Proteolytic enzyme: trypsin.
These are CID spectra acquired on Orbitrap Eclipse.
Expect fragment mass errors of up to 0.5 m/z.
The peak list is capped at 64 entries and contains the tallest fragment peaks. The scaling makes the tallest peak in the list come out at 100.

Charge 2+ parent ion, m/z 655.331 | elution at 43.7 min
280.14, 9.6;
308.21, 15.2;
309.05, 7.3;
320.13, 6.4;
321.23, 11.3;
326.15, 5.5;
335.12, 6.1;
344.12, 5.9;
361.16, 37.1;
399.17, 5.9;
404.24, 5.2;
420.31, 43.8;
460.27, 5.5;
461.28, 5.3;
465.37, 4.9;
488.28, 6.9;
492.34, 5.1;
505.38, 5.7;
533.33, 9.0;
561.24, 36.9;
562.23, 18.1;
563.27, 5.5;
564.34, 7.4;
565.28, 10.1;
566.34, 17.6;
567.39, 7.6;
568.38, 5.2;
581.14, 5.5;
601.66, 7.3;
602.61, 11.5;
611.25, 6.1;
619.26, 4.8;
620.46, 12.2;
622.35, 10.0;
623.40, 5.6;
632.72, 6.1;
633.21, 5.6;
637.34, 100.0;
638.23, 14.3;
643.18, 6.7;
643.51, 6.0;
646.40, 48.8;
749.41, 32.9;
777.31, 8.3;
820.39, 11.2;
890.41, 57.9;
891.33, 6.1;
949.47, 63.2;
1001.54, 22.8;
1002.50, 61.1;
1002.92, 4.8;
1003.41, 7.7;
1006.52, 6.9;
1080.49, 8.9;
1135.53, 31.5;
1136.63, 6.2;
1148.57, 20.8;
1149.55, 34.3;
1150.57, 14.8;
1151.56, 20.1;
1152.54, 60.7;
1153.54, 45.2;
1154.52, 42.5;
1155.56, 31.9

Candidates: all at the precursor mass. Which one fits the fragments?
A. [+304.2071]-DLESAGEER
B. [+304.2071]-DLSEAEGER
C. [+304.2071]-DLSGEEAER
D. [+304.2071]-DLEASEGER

Candidate B: [+304.2071]-DLSEAEGER.

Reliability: high
Fragment assignments:
* 344.12 = y(3)-NH3
* 361.16 = y(3)
* 420.31 = b(1)
* 505.38 = a(2)
* 533.33 = b(2)
* 561.24 = y(5)
* 562.23 = y(5) isotope
* 620.46 = b(3)
* 646.40 = precursor-H2O++
* 749.41 = b(4)
* 777.31 = y(7)
* 820.39 = b(5)
* 890.41 = y(8)
* 891.33 = y(8) isotope
* 949.47 = b(6)
* 1006.52 = b(7)
* 1135.53 = b(8)
* 1136.63 = b(8) isotope